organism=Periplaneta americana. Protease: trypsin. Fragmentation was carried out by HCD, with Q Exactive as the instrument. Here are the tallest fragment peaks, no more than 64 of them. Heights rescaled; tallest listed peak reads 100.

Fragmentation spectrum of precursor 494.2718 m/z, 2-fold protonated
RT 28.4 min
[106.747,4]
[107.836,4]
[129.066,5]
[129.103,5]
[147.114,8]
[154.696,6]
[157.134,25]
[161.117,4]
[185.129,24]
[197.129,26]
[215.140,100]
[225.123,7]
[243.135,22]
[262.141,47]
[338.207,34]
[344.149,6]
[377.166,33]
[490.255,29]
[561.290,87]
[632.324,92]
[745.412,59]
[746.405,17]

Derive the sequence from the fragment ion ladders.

The precursor ion at m/z 494.2718 carries charge 2+, so its neutral mass is 986.529 Da.

y series, reading in from the C-terminus, initial value water plus a proton (19.018):
y1 147.114: +128.096 = K
y2 262.141: +115.027 = D
y3 377.166: +115.025 = D
y4 490.255: +113.089 = L/I
y5 561.290: +71.035 = A
y6 632.324: +71.034 = A
y7 745.412: +113.088 = L/I
The last y ion falls 242.12 short of MH+, which corresponds to a gap, perhaps E + L/I, or K + N

So far the sequence reads {242.12}LAALDDK, with masses in place of the unread parts. Read L as L or I.

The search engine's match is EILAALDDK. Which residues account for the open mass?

EI accounts for the 242.12 gap (calc. 242.127).
The peptide's calculated mass is 986.528 Da.

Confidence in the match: 99%
Fragment assignments: y1-H2O = 129.103; y1 = 147.114; internal LA-CO = 157.134; internal LA = 185.129; a2 = 215.140; b2-H2O = 225.123; b2 = 243.135; y2 = 262.141; b3-H2O = 338.207; internal LDD = 344.149; y3 = 377.166; y4 = 490.255; y5 = 561.290; y6 = 632.324; y7 = 745.412